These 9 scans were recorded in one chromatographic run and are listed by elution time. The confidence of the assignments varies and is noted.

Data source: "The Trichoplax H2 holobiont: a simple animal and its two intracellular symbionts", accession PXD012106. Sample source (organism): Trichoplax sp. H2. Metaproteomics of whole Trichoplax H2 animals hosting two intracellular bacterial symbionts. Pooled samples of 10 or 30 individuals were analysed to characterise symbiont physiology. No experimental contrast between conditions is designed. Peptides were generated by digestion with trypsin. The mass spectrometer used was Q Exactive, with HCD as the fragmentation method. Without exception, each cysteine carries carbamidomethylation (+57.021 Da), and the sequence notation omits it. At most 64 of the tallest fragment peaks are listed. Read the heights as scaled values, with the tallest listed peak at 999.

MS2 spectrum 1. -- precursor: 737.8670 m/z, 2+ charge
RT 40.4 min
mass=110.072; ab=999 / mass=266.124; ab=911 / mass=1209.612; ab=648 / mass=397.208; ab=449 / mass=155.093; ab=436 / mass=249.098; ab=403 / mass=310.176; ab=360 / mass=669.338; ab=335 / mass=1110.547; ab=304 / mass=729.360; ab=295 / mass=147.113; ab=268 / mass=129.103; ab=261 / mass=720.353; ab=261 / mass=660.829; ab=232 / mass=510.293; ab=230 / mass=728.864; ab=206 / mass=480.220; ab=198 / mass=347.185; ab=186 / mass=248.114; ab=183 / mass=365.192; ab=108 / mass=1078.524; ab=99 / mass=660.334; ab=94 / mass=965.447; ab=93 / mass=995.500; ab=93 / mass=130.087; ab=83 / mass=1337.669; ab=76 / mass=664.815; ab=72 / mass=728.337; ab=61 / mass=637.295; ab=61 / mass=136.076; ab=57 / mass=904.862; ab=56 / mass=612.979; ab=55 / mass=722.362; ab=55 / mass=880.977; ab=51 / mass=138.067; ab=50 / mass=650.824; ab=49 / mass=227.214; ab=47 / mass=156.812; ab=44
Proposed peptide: HQFTASDNVSIQK - likely, 65%; alternatively another sequence or form - unlikely, 35%
What each peak is: y1 at 147.113; y11 at 1209.612; y12 at 1337.669; y12++ at 669.338; b2 at 266.124; b12++ at 664.815; y1-H2O at 129.103; y1-NH3 at 130.087; y12-H2O++ at 660.334; y12-NH3++ at 660.829; b2-H2O at 248.114; b2-NH3 at 249.098; precursor-H2O++ at 728.864; precursor-NH3++ at 729.360; imm(H) at 110.072

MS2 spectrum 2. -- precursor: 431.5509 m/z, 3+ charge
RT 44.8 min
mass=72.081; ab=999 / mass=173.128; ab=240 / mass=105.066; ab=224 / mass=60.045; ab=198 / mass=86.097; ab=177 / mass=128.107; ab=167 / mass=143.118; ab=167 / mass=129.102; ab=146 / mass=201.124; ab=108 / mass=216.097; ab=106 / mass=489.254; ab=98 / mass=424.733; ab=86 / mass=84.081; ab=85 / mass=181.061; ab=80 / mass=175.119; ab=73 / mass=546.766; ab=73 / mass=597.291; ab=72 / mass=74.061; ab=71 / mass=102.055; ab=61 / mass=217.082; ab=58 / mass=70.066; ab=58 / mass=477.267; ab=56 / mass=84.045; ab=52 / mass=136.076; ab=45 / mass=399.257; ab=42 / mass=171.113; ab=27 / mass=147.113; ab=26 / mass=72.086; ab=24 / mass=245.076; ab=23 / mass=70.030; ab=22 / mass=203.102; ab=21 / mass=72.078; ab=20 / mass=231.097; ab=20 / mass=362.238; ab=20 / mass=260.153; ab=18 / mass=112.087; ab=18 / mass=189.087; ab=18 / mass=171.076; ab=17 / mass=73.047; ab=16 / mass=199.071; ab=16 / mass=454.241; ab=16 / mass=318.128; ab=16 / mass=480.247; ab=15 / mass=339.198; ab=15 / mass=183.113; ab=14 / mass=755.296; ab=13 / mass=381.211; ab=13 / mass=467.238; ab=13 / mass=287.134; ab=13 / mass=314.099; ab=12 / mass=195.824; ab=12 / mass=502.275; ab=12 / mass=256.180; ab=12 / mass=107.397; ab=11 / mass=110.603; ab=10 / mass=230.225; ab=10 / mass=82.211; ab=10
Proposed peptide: VTDESLESTRR - probable, 95%
What each peak is: y1 at 175.119; y4++ at 260.153; y7++ at 424.733; y8++ at 489.254; y9++ at 546.766; y10++ at 597.291; b2 at 201.124; y4-NH3 at 502.275; y8-H2O++ at 480.247; b2-H2O at 183.113; a2 at 173.128; ST-H2O internal at 171.076; ST internal at 189.087; TD-H2O internal at 199.071; TD internal at 217.082; DE internal at 245.076; EST internal at 318.128; imm(S) at 60.045; imm(V) at 72.081; imm(T) at 74.061; imm(E-H2O) at 84.045; imm(L/I) at 86.097; imm(E) at 102.055; imm(R-NH3) at 112.087

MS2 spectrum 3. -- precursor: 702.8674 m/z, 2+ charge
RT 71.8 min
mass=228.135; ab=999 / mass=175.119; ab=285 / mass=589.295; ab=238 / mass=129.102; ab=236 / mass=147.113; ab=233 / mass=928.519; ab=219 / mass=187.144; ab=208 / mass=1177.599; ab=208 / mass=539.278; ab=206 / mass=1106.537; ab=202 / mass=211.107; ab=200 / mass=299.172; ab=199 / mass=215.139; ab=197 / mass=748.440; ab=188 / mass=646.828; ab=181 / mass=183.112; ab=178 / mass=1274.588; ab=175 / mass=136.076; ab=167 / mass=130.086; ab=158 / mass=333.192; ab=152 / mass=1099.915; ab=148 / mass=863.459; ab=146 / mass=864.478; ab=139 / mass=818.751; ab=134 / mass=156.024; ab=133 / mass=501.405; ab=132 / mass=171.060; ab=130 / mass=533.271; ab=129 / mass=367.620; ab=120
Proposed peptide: LNANEDQAVFRK - likely, 75%; alternatively another sequence or form - unlikely, 25%
What each peak is: y1 at 147.113; y6 at 748.440; y10 at 1177.599; y10++ at 589.295; b2 at 228.135; b3 at 299.172; y1-H2O at 129.102; y1-NH3 at 130.086; b2-NH3 at 211.107

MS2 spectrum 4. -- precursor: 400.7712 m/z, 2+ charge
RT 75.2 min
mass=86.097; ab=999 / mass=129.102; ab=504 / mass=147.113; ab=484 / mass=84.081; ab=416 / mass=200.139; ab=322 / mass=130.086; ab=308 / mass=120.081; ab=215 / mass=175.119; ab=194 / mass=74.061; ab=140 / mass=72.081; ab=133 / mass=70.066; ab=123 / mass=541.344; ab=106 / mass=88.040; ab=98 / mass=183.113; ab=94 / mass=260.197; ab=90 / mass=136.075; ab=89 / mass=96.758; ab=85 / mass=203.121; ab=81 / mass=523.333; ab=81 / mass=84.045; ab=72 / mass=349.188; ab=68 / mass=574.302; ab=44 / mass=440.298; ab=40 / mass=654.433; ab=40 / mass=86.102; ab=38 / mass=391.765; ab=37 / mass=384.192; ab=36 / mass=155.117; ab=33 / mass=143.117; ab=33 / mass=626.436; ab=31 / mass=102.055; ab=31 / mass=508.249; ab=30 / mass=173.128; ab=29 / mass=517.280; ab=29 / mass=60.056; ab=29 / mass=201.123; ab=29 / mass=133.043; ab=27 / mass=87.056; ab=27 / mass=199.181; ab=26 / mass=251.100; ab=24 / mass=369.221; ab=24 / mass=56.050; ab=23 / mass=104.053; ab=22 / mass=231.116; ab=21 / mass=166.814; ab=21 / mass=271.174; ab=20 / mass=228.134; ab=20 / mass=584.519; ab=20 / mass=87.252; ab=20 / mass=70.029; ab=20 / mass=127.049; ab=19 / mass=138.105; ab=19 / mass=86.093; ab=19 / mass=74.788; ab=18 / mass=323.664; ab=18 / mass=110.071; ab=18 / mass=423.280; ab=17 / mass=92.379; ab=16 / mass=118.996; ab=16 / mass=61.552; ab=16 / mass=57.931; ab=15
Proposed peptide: no peptide assigned

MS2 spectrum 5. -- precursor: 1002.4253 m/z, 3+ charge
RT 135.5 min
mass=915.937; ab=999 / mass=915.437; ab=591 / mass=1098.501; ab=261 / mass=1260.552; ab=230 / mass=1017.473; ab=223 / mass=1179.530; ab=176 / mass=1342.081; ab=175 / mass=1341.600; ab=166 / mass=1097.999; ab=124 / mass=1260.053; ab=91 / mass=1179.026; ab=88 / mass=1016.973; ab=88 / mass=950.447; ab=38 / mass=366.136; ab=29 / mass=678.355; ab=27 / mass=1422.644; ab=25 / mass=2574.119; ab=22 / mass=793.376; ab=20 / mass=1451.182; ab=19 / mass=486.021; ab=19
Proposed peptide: unassigned

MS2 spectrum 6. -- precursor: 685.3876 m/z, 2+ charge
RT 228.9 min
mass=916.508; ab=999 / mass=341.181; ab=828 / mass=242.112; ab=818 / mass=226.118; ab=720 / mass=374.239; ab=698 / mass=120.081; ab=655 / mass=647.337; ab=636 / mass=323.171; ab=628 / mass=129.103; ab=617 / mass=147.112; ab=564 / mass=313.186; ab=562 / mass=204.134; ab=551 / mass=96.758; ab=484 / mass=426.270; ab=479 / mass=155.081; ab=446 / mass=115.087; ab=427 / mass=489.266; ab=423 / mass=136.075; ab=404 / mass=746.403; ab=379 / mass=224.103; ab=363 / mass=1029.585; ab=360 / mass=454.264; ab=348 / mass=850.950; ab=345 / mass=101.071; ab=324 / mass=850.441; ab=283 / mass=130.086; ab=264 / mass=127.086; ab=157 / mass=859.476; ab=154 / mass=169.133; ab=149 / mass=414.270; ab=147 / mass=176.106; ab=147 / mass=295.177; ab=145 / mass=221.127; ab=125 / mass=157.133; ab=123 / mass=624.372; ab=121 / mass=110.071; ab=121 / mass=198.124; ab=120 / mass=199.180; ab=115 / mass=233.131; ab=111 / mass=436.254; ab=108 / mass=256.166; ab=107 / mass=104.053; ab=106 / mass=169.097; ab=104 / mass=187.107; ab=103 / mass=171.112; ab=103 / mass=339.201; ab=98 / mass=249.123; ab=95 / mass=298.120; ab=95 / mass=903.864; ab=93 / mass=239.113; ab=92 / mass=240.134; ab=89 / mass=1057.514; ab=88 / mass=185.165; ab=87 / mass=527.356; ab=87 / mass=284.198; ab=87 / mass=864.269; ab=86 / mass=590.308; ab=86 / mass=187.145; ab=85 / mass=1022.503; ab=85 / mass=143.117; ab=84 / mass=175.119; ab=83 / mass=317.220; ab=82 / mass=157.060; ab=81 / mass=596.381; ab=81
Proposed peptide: APTALVEASELLR - possible, 50%; alternatively another sequence or form - possible, 50%
What each peak is: y1 at 175.119; y8 at 916.508; y9 at 1029.585; b2 at 169.097; b4 at 341.181; b5 at 454.264; b4-H2O at 323.171; b5-H2O at 436.254; a4 at 313.186; a5 at 426.270

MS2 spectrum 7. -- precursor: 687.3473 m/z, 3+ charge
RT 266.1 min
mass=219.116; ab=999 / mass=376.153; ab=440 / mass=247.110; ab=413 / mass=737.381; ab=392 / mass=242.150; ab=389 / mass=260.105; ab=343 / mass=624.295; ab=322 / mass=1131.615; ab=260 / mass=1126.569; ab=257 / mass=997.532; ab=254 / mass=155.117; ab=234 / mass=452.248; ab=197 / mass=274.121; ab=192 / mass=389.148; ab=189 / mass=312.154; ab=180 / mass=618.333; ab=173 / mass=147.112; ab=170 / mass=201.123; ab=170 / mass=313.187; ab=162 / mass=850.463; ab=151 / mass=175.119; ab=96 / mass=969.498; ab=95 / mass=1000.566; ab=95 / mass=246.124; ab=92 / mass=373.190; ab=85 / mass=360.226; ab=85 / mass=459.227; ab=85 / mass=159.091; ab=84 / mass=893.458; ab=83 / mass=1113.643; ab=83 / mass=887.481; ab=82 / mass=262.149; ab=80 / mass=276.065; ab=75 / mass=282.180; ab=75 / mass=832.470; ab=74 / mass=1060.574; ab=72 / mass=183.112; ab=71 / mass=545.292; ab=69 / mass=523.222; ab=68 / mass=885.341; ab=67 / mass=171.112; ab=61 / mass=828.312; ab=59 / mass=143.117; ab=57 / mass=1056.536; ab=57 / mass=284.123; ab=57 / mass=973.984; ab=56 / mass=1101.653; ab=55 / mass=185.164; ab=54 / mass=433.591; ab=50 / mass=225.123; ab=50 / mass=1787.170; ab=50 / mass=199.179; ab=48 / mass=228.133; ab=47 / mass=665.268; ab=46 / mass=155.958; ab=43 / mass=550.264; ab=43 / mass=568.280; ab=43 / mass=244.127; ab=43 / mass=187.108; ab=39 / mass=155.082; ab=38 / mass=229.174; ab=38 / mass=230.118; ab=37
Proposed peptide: no confident match
Some peaks fit a peptide that may have been co-isolated: M(+15.99)VEFILGDTGFK (2+, m/z 686.85): y1 at 147.112; b2 at 247.110; b3 at 376.153; y4 at 452.248; b4 at 523.222; y6 at 624.295; y7 at 737.381; y8 at 850.463; y9 at 997.532

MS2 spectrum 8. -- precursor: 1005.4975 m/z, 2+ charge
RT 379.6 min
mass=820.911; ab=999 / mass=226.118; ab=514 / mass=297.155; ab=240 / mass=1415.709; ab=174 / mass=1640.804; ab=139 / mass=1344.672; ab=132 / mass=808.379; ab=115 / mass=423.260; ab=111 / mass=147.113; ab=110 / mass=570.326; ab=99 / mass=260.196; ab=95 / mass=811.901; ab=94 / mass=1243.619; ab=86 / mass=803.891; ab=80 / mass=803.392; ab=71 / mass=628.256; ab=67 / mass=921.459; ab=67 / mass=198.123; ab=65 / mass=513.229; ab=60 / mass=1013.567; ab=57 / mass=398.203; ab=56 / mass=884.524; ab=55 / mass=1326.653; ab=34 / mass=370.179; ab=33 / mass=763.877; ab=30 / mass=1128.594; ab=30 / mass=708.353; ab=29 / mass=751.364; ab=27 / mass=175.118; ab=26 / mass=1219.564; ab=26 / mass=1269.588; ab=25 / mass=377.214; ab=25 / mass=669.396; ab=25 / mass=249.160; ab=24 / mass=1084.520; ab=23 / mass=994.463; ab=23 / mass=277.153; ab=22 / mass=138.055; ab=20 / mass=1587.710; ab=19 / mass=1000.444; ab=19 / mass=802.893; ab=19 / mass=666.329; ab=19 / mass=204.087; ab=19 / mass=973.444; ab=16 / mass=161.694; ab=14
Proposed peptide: no peptide assigned

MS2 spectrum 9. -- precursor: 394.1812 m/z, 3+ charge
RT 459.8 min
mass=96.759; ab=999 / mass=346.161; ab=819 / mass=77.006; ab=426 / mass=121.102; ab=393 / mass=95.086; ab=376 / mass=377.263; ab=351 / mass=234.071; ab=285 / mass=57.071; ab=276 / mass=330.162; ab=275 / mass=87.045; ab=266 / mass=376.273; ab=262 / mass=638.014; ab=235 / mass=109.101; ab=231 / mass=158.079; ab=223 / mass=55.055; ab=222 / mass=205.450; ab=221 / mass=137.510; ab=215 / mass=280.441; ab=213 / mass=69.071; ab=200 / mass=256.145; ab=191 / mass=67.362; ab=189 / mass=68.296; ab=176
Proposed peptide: no peptide assigned